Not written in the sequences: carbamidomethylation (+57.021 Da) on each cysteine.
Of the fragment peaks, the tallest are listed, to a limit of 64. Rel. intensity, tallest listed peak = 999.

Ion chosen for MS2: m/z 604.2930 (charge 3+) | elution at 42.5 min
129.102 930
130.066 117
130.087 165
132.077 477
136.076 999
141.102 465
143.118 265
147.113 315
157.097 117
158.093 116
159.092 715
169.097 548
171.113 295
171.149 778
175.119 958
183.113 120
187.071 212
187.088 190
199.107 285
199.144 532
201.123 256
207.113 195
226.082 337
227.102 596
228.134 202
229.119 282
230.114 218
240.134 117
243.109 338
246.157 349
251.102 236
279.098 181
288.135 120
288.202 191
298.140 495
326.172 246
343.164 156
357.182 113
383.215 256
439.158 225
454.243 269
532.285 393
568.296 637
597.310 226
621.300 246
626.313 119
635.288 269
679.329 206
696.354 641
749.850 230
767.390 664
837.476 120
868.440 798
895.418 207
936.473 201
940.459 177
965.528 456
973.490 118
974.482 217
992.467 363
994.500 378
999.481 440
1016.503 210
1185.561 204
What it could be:
#1 APEVQTWMTAQNAHAR (confidence 99%)
PTMs: none
Theoretical neutral mass: 1809.8581 Da
Cleavages seen: 11 of 15
Protein match: prolyl oligopeptidase (pep, Q1DAS8)
Position in protein: 32-47
Organism: Myxococcus xanthus
Assigned peaks:
y_1	175.119
y_2	246.157
y_3	383.215
y_5	568.296
y_6	696.354
y_7	767.390
y_8	868.440
y_9	999.481
y_10	1185.561
b_2	169.097
b_3	298.140
b_6	626.313
y_1-NH3	158.093
y_6-NH3	679.329
y_11-NH3^2	635.288
a_2	141.102
int. PEV	326.172
imm(W)	159.092

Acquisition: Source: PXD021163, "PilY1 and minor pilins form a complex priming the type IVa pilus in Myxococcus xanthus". Sample species: Myxococcus xanthus DK 1622. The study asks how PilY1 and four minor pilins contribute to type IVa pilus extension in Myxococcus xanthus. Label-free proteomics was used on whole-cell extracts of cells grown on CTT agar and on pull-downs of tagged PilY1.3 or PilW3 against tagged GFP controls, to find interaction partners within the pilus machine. Conditions of this sample: strain: DK1622 derivative. Peptides were generated by digestion with trypsin. The spectra were recorded on Q Exactive.